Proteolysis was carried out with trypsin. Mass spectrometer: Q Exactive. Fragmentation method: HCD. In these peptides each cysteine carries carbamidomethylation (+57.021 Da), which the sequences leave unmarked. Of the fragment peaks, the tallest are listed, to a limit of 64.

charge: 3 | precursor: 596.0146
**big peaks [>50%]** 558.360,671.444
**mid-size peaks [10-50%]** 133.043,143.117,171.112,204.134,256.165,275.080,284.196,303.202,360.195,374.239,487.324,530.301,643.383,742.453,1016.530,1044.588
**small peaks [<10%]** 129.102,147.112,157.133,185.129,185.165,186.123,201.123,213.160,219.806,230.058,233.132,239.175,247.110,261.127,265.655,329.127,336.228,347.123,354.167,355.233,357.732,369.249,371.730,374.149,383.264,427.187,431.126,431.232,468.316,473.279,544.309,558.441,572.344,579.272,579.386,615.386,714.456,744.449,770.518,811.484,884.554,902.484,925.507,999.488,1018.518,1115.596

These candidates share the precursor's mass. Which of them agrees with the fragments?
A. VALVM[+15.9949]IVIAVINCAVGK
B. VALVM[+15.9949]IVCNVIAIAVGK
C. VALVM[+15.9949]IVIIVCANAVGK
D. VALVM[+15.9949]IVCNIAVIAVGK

Choice B (VALVM[+15.9949]IVCNVIAIAVGK). Ion types: b and y; matched: 11 for A, 20 for B, 11 for C and 16 for D.

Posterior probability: 99%
Assignments:
671.44 y7
558.36 y6
643.38 b6
374.24 y4
204.13 y2
1016.53 b9
530.30 b5
303.20 y3
487.32 y5
171.11 b2
742.45 b7
284.20 b3
360.20 LVM[+15.9949] internal
1044.59 y10
133.04 imm(C(cam))
275.08 CN internal
256.17 AIA internal
143.12 a2
374.15 VCN internal
1115.60 b10
902.48 b8
369.25 IAIA internal
185.13 AL internal
770.52 y8
884.55 y9
355.23 AIAV internal
157.13 AL-CO internal
383.26 b4
185.17 LV-CO internal
579.39 b6-CH4SO
186.12 y2-H2O
147.11 y1
431.23 ALVM[+15.9949] internal
129.10 y1-H2O
615.39 a6
714.46 a7
213.16 LV internal
233.13 M[+15.9949]I-CO internal
247.11 VM[+15.9949] internal
336.23 y7^2
473.28 LVM[+15.9949]I internal
261.13 M[+15.9949]I internal